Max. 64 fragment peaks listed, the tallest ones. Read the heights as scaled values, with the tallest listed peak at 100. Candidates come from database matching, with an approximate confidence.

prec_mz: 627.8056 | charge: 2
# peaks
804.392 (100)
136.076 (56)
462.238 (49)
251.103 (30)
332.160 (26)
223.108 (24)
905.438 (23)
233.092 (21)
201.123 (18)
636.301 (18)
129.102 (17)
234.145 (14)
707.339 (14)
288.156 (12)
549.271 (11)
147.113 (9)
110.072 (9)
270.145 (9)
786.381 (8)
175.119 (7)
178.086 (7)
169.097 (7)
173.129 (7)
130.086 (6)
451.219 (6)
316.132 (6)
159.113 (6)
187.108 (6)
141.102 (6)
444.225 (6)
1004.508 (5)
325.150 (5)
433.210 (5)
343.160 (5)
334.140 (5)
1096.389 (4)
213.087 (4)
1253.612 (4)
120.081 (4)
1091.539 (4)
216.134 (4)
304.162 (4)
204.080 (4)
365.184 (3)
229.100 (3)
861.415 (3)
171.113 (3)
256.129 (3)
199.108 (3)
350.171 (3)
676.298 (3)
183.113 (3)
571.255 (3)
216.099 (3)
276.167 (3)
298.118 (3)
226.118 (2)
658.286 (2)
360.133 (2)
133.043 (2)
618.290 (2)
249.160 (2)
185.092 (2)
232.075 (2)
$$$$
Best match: YSVTPASSPMSK (high, 99%)
PTMs: none
Formula: C54H87N13O19S
Theoretical neutral mass: 1253.5962 Da
Precursor mass error: +0.4 ppm
Explained intensity: 87%
Bond coverage: 11 of 11
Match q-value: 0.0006
Assigned peaks:
y8 804.392
imm Y 136.076
y4 462.238
b2 251.103
b3-H2O 332.160
a2 223.108
y9 905.438
b2-H2O 233.092
int VT 201.123
y6 636.301
y1-H2O 129.102
y2 234.145
y7 707.339
int SVT 288.156
y5 549.271
y1 147.113
int TPA 270.145
y8-H2O 786.381
int PA 169.097
int VT-CO 173.129
y1-NH3 130.086
b4 451.219
int SPM 316.132
int SV-CO 159.113
int SV 187.108
int PA-CO 141.102
y4-H2O 444.225
y10 1004.508
b4-H2O 433.210
int PASS 343.160
y11 1091.539
y2-H2O 216.134
y3 365.184
int PM 229.100
int TP-CO 171.113
int PAS 256.129
int TP 199.108
b3 350.171
int VT-H2O 183.113
int PASSPM 571.255
y6-H2O 618.290
int SP 185.092

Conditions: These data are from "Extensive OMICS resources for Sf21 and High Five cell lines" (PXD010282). Species listed for the study: Spodoptera frugiperda and Trichoplusia ni. Sample conditions: strain: Sf21; material: cells; extract: tryptic peptides, high pH reversed-phase prefractionated; method: MaxQuant Andromeda peak list, HCD FTMS. Digestion protease: trypsin. The peak lists were processed by MaxQuant, which moves fragments of known charge to their 1+ m/z.